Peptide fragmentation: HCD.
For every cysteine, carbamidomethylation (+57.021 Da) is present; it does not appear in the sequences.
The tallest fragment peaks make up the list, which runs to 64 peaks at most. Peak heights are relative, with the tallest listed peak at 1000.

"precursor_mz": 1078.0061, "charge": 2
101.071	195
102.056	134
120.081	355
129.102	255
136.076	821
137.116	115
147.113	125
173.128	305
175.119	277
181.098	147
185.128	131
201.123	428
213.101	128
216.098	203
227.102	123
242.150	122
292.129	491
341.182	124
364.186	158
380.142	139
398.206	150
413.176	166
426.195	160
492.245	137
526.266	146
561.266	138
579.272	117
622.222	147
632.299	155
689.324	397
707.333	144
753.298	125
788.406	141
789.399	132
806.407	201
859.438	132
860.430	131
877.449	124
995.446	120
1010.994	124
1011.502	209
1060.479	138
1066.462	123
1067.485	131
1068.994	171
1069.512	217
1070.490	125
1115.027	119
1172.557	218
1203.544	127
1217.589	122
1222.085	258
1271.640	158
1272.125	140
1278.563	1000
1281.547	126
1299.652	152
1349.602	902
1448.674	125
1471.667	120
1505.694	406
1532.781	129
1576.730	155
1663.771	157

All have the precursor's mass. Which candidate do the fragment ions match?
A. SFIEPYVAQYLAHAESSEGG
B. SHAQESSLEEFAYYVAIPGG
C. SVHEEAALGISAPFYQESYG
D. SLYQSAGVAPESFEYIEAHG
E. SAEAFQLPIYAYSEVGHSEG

Option D, SLYQSAGVAPESFEYIEAHG. Matching the b and y ions to the spectrum gives 1 for A, 0 for B, 0 for C, 17 for D and 0 for E.

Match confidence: confident, 99%
Peak assignments:
213.101: y2
413.176: y4
526.266: y5
689.324: y6
1278.563: y11
1349.602: y12
1448.674: y13
1505.694: y14
1576.730: y15
1663.771: y16
201.123: b2
364.186: b3
492.245: b4
579.272: b5
707.333: b7
806.407: b8
877.449: b9
561.266: b5-H2O
632.299: b6-H2O
788.406: b8-H2O
859.438: b9-H2O
860.430: b9-NH3
1172.557: b12-H2O
173.128: a2
1068.994: precursor-H2O++
216.098: internal QS
227.102: internal PE
292.129: internal YQ
101.071: imm. Q
102.056: imm. E
120.081: imm. F
136.076: imm. Y